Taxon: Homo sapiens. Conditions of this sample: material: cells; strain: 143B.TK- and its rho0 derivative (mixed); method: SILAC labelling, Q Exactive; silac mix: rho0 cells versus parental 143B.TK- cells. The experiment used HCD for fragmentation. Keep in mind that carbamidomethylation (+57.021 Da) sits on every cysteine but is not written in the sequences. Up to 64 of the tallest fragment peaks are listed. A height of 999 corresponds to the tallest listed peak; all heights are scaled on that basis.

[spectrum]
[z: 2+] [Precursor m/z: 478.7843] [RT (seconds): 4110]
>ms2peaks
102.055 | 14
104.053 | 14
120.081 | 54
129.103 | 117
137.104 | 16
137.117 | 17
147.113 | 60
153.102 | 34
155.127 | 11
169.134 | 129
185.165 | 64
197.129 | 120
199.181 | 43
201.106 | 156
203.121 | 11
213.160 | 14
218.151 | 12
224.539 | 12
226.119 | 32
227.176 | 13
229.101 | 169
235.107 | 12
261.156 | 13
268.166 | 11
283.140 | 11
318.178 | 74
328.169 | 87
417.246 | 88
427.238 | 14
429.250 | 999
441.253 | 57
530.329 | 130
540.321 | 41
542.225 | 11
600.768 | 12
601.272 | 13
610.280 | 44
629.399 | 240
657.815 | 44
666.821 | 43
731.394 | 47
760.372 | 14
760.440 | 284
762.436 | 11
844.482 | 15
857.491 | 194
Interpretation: VPMVLVGNK (99%)
Elemental formula: C43H77N11O11S | Calculated monoisotopic mass: 955.5525 Da | Mass error: +1.6 ppm | Order taken from the database: none
Marked peaks: y1 (147.113) | y2 (261.156) | y3 (318.178) | y4 (417.246) | y5 (530.329) | y6 (629.399) | y7 (760.440) | y8 (857.491) | y8++ (429.250) | b2 (197.129) | b3 (328.169) | b4 (427.238) | b5 (540.321) | y1-H2O (129.103) | a2 (169.134) | internal VL-CO (185.165) | internal PM-CO (201.106) | internal VL (213.160) | internal PM (229.101) | internal PMVL (441.253) | M immonium (104.053)